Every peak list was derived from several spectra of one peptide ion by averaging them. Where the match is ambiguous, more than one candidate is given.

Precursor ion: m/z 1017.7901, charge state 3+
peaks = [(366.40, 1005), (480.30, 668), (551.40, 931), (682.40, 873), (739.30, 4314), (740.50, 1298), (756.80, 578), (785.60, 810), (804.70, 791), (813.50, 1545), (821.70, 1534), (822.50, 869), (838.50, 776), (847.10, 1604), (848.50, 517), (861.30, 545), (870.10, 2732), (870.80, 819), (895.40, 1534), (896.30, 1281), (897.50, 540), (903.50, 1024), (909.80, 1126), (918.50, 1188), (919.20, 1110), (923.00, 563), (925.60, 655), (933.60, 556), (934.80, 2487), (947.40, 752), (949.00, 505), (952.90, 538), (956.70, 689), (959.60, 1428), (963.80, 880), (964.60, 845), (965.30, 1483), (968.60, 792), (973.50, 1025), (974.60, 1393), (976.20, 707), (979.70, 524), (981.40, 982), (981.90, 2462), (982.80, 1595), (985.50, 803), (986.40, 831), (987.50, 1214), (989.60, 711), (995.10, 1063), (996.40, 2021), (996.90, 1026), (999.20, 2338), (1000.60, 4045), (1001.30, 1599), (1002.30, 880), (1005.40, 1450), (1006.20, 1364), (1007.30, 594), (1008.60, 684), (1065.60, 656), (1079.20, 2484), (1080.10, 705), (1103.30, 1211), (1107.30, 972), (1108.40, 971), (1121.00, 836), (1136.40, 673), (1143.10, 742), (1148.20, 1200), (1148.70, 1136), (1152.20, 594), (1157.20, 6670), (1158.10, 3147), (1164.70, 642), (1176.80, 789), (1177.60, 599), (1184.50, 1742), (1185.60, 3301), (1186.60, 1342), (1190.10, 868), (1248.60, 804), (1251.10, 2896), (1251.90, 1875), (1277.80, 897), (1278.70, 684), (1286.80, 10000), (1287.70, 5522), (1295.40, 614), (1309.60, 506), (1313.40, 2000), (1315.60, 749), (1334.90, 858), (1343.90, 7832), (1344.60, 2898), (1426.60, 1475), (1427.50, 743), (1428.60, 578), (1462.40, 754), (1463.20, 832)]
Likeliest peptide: KSEEEEDASKDTYIIEC[Carbamidomethyl]EGVGMANPHL (99%)
Bond coverage: 14 of 26
Annotated peaks: 480.30 is y4, 682.40 is y6, 739.30 is y7, 756.80 is b13++, 813.50 is b14++, 838.50 is y8, 870.10 is b15++, 895.40 is y9, 1005.40 is b9, 1079.20 is b18++, 1103.30 is y20++, 1157.20 is b20++, 1184.50 is y11, 1185.60 is b21++, 1248.60 is b11, 1251.10 is b22++, 1286.80 is b23++, 1313.40 is y12, 1343.90 is b24++, 1426.60 is y13, 1427.50 is y13 13C

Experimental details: The biological material was derived from Rattus norvegicus. Precursors were fragmented using CID. MS2 resolution: low (0.5 m/z tolerance).